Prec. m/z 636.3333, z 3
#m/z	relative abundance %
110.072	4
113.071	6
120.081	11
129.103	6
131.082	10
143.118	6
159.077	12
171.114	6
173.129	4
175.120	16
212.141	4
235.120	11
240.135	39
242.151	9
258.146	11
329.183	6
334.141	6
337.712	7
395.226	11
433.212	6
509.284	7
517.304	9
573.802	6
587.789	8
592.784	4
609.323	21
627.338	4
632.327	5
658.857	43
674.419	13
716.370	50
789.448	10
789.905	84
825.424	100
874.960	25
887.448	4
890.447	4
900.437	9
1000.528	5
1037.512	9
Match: GTVAFDVAELDDMVLRR
Probability correct: 0.99
Calculated mass: 1905.9618 Da; Mass error: +8.5 ppm; Bond coverage: 11 of 16; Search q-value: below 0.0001; Protein match: Glutamate--tRNA ligase (gltX, Q728Q1); Taxon: Nitratidesulfovibrio vulgaris; Residues the ladder does not order: G1-T2, L10-D11, M13-R16
Ion assignments:
immonium F 120.081
a2 131.082
int(VA-CO) 143.118
b2 159.077
int(VA) 171.114
y1 175.120
b3-H2O 240.135
b3 258.146
b4 329.183
int(AFD) 334.141
y5++ 337.712
y6++ 395.226
int(VAFD) 433.212
y8++ 509.284
y9++ 573.802
y10++ 609.323
y11++ 658.857
y5 674.419
y12++ 716.370
y6 789.448
y13++ 789.905
y14++ 825.424
y15++ 874.960
y7-NH3 887.448
y8-NH3 1000.528

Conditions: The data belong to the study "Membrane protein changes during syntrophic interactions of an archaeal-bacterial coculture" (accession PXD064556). Species listed for the study: Nitratidesulfovibrio vulgaris str. Hildenborough and Methanococcus maripaludis S2. Enzymatic digestion was performed using trypsin. MS instrument: Orbitrap Exploris 480 | fragmentation: HCD.